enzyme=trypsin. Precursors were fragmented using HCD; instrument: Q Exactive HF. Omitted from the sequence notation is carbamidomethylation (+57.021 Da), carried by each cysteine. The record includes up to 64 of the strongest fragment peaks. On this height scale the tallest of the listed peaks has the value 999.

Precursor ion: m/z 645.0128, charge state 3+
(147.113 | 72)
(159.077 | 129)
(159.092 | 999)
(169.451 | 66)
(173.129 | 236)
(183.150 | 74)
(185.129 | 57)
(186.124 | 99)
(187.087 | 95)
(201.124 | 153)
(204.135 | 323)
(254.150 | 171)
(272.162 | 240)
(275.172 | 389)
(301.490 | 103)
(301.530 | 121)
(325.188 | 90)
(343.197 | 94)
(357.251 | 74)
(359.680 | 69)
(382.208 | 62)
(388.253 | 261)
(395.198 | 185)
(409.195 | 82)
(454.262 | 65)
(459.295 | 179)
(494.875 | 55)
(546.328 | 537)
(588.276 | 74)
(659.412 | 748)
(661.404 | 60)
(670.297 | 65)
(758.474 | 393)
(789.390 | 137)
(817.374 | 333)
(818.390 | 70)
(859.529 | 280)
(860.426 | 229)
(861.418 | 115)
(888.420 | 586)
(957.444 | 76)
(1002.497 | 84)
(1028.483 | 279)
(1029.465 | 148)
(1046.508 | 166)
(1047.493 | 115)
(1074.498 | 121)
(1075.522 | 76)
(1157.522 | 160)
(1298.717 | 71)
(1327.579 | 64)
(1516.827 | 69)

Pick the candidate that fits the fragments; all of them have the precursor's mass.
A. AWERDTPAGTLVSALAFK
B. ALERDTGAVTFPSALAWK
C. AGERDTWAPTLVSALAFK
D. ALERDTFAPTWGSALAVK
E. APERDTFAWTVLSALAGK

APERDTFAWTVLSALAGK, option E. b and y ions matched to peaks: 2 for A, 2 for B, 2 for C, 2 for D and 14 for E.

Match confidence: 99%
Peak annotations: [(147.113, "y1"), (159.077, "internal-SA"), (159.092, "Imm-W"), (173.129, "internal-TV-CO"), (185.129, "internal-AL"), (186.124, "y2-H2O"), (201.124, "internal-TV"), (204.135, "y2"), (254.150, "internal-LSA-H2O"), (272.162, "internal-LSA"), (275.172, "y3"), (343.197, "internal-SALA"), (388.253, "y4"), (409.195, "b7^2"), (459.295, "y5"), (546.328, "y6"), (588.276, "b10^2"), (659.412, "y7"), (758.474, "y8"), (789.390, "a7"), (817.374, "b7"), (859.529, "y9"), (860.426, "a8"), (888.420, "b8"), (1046.508, "a9"), (1074.498, "b9"), (1157.522, "b10-H2O")]